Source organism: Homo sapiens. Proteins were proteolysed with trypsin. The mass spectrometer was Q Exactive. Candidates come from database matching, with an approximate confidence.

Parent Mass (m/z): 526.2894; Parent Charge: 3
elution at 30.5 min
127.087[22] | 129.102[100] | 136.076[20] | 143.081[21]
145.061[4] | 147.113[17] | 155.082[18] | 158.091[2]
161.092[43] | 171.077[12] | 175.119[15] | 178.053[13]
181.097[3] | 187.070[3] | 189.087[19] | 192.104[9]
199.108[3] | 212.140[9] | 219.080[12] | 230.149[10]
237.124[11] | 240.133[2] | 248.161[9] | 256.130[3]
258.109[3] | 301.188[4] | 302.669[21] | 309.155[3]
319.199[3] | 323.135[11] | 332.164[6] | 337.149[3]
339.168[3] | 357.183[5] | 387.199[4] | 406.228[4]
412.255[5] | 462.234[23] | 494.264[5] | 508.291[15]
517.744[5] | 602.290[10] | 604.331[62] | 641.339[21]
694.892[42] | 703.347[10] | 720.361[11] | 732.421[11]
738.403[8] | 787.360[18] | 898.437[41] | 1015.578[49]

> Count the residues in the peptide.
It has 16 residues.

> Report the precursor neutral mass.
First m/z − 1.00728, then × 3: 1575.846 Da.

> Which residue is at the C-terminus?
Lysine [K].

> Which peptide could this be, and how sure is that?
  TSSGTKPSVKPTSATK | 99%

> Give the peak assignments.
y1: 147.113
y2: 248.161
y3: 319.199
y4: 406.228
y6: 604.331
y6²⁺: 302.669
y7: 732.421
y10: 1015.578
y10²⁺: 508.291
y14²⁺: 694.892
y15²⁺: 738.403
b2: 189.087
y1-H2O: 129.102
y2-H2O: 230.149
y3-H2O: 301.188
b2-H2O: 171.077
b3-H2O: 258.109
a2: 161.092
internal SG: 145.061
internal PT-H2O: 181.097
internal PT: 199.108
internal KPSV: 412.255

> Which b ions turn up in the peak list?
b2.

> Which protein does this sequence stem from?
Zinc finger protein 638 (ZNF638, Q14966), residues 612 to 627.

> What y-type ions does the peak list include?
y1, y2, y3, y4, y6, y7, y10, y14 and y15.